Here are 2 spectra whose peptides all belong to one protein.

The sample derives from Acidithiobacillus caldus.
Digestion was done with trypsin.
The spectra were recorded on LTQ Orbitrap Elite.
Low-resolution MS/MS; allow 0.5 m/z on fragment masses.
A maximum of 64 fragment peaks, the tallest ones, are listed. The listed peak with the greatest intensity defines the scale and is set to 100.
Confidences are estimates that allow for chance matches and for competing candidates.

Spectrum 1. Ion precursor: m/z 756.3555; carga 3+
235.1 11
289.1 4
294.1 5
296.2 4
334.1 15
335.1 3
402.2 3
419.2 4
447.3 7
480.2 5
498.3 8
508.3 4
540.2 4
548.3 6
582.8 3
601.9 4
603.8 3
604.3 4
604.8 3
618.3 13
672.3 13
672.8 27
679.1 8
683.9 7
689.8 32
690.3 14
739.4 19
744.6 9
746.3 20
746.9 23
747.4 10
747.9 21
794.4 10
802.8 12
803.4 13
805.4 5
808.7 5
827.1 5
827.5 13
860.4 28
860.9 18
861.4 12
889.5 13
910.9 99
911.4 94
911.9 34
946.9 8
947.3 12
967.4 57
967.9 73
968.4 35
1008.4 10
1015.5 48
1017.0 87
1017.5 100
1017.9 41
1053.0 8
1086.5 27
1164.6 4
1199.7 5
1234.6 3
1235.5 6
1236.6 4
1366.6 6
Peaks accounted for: 235.1 -> b2, 294.1 -> y2, 334.1 -> b3, 419.2 -> a4, 447.3 -> b4, 540.2 -> y4, 548.3 -> b5, 603.8 -> y10++, 689.8 -> y12++, 746.3 -> y13++, 802.8 -> y14++, 860.4 -> y15++, 889.5 -> b8, 910.9 -> y16++, 967.9 -> y17++, 1008.4 -> y18-NH3++ or y18-H2O++, 1017.5 -> y18++
Sequences that fit: {"YAVLTDILGDEDHLGDMDFK": "99%"}

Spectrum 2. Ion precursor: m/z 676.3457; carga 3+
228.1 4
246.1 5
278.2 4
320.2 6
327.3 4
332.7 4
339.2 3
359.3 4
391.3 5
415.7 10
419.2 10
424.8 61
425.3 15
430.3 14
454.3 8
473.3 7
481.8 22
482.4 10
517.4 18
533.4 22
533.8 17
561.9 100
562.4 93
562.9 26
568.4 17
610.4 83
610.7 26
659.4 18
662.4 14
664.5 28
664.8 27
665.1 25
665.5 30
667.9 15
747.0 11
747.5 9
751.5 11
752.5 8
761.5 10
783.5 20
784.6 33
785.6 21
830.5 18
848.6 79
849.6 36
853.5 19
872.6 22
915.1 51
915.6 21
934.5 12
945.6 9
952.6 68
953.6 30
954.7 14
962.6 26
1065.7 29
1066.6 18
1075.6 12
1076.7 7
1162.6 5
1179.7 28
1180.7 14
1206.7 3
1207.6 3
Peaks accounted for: 246.1 -> y2, 320.2 -> b3, 332.7 -> y6++, 359.3 -> y3, 391.3 -> a4, 419.2 -> b4, 424.8 -> y8++, 430.3 -> y4, 481.8 -> y9++, 517.4 -> y5, 533.4 -> b10++, 664.5 -> y6, 751.5 -> y7, 830.5 -> y8-H2O, 848.6 -> y8, 849.6 -> y8 M+1, 853.5 -> b8, 952.6 -> b9, 953.6 -> b9 M+1, 962.6 -> y9, 1065.7 -> b10, 1066.6 -> b10 M+1, 1075.6 -> y10, 1076.7 -> y10 M+1, 1162.6 -> b11-NH3, 1179.7 -> b11, 1180.7 -> b11 M+1
Sequences that fit: {"VGYVDGDFVLNPSFSALAR": "99%"}

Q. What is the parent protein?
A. Polyribonucleotide nucleotidyltransferase (pnp, A0A1E7YJN9).

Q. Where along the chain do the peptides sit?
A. VGYVDGDFVLNPSFSALAR (153-171), YAVLTDILGDEDHLGDMDFK (473-492).

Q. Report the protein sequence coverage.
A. 39 of the 692 residues, or 6%.